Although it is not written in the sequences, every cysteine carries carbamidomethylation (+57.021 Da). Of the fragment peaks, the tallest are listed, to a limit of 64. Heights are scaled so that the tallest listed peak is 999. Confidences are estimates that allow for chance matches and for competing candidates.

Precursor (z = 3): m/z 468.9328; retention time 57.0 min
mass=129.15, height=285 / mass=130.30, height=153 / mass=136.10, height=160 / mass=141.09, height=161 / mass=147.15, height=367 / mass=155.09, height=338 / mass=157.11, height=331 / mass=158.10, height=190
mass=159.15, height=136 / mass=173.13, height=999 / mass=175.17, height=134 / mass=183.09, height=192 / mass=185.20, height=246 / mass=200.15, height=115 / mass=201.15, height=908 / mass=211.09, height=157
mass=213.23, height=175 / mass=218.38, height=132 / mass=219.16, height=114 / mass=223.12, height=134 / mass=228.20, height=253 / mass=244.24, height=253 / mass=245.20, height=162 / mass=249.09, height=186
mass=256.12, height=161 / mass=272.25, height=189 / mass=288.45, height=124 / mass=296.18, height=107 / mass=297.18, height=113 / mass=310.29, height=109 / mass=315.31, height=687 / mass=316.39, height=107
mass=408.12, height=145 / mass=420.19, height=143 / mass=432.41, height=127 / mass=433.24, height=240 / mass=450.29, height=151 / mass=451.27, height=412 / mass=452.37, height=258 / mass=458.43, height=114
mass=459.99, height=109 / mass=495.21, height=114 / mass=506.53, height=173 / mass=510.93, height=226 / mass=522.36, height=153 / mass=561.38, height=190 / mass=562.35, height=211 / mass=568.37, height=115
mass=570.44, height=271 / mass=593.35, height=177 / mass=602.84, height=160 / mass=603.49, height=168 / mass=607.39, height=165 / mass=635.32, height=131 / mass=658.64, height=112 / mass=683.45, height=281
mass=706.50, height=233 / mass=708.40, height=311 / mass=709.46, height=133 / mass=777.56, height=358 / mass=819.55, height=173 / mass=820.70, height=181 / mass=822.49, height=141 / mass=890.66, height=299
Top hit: AEALAEHLAALPAK (very strong, 99%)
Elemental formula: C63H105N17O19; Monoisotopic mass: 1403.7773 Da; Mass error: -0.5 ppm; Matched intensity: 31%; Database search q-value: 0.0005; Order taken from the database: A1-E2, A5-H7, A9-L11, P12-A13
Peak assignments:
  129.15 y1-H2O
  147.15 y1
  173.13 a2
  201.15 b2
  272.25 b3
  315.31 y3
  510.93 y10 2+
  570.44 y6
  602.84 y12 2+
  683.45 y7

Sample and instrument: Proteolysis was carried out with trypsin. MS/MS fragmentation: HCD. Low-resolution MS/MS; allow 0.5 m/z on fragment masses.